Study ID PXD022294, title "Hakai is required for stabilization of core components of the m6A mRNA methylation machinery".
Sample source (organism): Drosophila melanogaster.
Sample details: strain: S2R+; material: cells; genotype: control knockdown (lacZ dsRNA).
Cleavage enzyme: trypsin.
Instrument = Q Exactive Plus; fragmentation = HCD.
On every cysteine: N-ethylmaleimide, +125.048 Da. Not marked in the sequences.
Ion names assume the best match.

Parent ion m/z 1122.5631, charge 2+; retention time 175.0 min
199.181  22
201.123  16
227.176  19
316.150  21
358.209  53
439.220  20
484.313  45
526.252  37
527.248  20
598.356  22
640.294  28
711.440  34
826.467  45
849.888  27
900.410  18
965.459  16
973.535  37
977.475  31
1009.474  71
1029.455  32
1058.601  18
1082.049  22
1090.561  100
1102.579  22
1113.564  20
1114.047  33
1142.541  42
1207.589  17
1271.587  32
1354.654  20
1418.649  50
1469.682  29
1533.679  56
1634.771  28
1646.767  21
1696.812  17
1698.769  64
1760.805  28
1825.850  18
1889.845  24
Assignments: y3 at 439.22 | y4 at 526.25 | y5 at 640.29 | y7 at 900.41 | y8 at 1029.46 | y9 at 1142.54 | y10 at 1271.59 | y11 at 1418.65 | y12 at 1533.68 | y13 at 1646.77 | y14 at 1760.81 | y15 at 1889.85 | y16 2+ at 1009.47 | b2 at 227.18 | b4 at 484.31 | b5 at 598.36 | b6 at 711.44 | b7 at 826.47 | b8 at 973.54 | b9 at 1102.58 | y8-CH4SO at 965.46 | y10-CH4SO at 1207.59 | y11-CH4SO at 1354.65 | y12-CH4SO at 1469.68 | y14-CH4SO at 1696.81 | y15-CH4SO at 1825.85 | y16-CH4SO 2+ at 977.48 | a2 at 199.18 | prec-CH4SO 2+ at 1090.56 | prec-NH3 2+ at 1114.05
Top candidate: ILKENLDFELEM[+15.9949]LNSYEK
Confidence: 99%
Could also be: n/a
Modifications: oxidation on M12
Chemical formula: C100H158N22O34S
Calculated mass: 2243.1032 Da
Bonds covered: 13 of 17
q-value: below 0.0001
Source protein: Tripeptidyl-peptidase 2 (TppII, Q9V6K1)
Position in protein: 266-283
Species: Drosophila melanogaster
Measured neutral mass: 2243.112 Da